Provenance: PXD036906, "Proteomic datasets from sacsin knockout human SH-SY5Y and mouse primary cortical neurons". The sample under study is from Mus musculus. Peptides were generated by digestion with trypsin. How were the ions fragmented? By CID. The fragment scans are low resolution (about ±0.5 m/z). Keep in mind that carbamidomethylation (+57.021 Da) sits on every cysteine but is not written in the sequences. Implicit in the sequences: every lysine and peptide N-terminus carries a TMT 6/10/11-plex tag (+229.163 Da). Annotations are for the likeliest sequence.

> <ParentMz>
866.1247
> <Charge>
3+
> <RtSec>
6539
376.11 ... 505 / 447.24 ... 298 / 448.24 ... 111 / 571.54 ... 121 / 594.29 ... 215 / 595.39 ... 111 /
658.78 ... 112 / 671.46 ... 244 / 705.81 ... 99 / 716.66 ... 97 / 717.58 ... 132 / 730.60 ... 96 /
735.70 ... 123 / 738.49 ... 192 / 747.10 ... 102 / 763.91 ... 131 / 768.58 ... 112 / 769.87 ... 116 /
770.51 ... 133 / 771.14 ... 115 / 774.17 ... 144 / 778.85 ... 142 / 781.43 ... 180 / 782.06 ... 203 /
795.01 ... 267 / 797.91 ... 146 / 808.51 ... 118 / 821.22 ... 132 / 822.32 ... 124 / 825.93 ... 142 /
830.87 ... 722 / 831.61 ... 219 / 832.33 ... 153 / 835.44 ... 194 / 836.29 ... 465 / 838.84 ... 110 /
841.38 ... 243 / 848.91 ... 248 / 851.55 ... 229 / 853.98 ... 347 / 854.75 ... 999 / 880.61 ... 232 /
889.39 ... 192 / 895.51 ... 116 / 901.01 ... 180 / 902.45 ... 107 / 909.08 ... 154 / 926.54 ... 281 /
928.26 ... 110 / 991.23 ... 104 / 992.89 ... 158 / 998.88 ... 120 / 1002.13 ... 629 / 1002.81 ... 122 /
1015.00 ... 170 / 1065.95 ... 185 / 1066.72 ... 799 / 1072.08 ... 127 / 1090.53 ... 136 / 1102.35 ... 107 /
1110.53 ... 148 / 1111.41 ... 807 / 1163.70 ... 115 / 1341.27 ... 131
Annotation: 376.11 is y1; 447.24 is y2; 594.29 is y3; 926.54 is y6; 671.46 is b11^2; 836.29 is b14^2; 1002.13 is b17^2; 1066.72 is b18-H2O^2; 770.51 is b13-H2O^2 or a6; 1111.41 is b19^2 or b9-H2O; 448.24 is y2 13C; 595.39 is y3 13C
Potential peptides: {"AIGTEPDTDVLSEIMNSFAK": 0.90}
Modifications: only the fixed ones
Calculated monoisotopic mass: 2595.3508 Da
Error: +0.6 ppm
Matched intensity: 33%
Cleavages seen: 5 of 19
Protein's organism: Mus musculus
Residues whose order the peaks leave open: A1-L11, S12-I14, M15-S17